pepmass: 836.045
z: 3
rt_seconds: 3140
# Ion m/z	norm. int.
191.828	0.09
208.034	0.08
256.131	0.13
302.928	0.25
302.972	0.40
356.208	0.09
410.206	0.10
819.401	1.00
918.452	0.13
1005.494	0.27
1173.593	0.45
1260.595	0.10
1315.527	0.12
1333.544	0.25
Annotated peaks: 819.401 y7, 410.206 y7++, 1005.494 y9 +SV, 1173.593 y11 +PA, 1333.544 b12, 1315.527 b12-H2O, 256.131 SPA internal
Putative IDs: {"ERDWENGSNASSPASVPEYTGPR": "possible"}

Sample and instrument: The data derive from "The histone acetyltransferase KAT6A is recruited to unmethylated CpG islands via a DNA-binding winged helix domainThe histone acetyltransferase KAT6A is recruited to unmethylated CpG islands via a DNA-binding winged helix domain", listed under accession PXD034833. This sample is of Homo sapiens origin. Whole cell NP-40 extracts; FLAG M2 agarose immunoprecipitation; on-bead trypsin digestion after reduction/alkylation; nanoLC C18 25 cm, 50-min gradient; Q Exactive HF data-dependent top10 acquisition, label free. Proteolysis: trypsin. MS/MS on Q Exactive HF, fragmentation by HCD.